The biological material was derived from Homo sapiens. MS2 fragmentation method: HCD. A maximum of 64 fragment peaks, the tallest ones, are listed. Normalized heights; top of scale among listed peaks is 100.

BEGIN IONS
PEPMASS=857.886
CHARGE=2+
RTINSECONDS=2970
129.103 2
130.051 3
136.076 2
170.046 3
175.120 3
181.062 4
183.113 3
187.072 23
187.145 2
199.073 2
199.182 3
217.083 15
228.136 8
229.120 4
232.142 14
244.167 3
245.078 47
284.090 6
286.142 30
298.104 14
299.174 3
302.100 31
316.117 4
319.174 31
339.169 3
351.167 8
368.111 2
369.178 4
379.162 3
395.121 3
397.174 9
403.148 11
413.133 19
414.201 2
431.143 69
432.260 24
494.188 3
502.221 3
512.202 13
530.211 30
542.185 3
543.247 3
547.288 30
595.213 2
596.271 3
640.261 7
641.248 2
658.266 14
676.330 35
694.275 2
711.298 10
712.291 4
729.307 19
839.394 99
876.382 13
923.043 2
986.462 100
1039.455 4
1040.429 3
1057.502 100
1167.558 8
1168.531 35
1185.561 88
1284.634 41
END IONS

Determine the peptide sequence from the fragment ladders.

Precursor: m/z 857.886; charge: 2+; neutral mass: 1713.757 Da.

The y ions, taken from the C-terminus, build up from water plus a proton (19.018):
y1 175.120: +156.102 = R
y2 232.142: +57.022 = G
y3 319.174: +87.032 = S
y4 432.260: +113.086 = L/I
y5 547.288: +115.028 = D
y6 676.330: +129.042 = E
y7 839.394: +163.064 = Y
y8 986.462: +147.068 = F
y9 1057.502: +71.040 = A
y10 1185.561: +128.059 = Q
y11 1284.634: +99.073 = V
MH+ exceeds the last y ion by 430.13, corresponding to a gap (residues unknown)

b ions in order from the N-terminus, measured from a proton (1.007):
b2 245.078: +244.071 = possibly D + E, or M(+15.99) + P
b3 302.100: +57.022 = G
b4 431.143: +129.043 = E
b5 530.211: +99.068 = V
b6 658.266: +128.055 = Q
b7 729.307: +71.041 = A
b8 876.382: +147.075 = F

So far the sequence reads [244.071 Da]GEVQAFYEDLSGR, with masses in place of the unread parts. L is written for L/I.

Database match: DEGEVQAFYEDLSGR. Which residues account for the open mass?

244.071 = DE (calculated 244.070)
Calculated mass 1713.748 Da; observed 1713.757 Da.

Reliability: 0.99
Assigned peaks: Imm-Y (136.08), y(1) (175.12), int. EG (187.07), a(2) (217.08), int. VQ (228.14), int. EV (229.12), y(2) (232.14), b(2) (245.08), b(3)-H2O (284.09), int. GEV (286.14), int. EGE-H2O (298.10), int. VQA (299.17), b(3) (302.10), int. EGE (316.12), y(3) (319.17), a(4) (403.15), b(4)-H2O (413.13), int. GEVQ (414.20), b(4) (431.14), y(4) (432.26), a(5) (502.22), b(5)-H2O (512.20), b(5) (530.21), y(5) (547.29), b(6)-H2O (640.26), b(6)-NH3 (641.25), b(6) (658.27), y(6) (676.33), b(7)-H2O (711.30), b(7) (729.31), y(7) (839.39), b(8) (876.38), y(8) (986.46), y(9) (1057.50), y(10)-H2O (1167.56), y(10)-NH3 (1168.53), y(10) (1185.56), y(11) (1284.63)